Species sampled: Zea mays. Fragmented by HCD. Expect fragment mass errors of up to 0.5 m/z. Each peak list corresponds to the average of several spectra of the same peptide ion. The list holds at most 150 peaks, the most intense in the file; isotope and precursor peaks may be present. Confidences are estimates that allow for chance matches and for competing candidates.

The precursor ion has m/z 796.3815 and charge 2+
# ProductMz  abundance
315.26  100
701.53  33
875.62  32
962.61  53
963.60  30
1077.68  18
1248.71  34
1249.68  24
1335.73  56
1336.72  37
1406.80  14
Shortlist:
1. NAASNGDSSSSSIVAPK	99%
Calculated mass: 1590.7485 Da
Share of listed intensity explained: 100%
Cleavages seen: 8 of 16
Matched peaks:
- y3 +APK, 315.26
- y7, 701.53
- y9 +SS, 875.62
- y10 +S, 962.61
- y11 +D, 1077.68
- y13 +NG, 1248.71
- y14 +S, 1335.73
- y15 +A, 1406.80
- y10 isotope, 963.60
- y13 isotope, 1249.68
- y14 isotope, 1336.72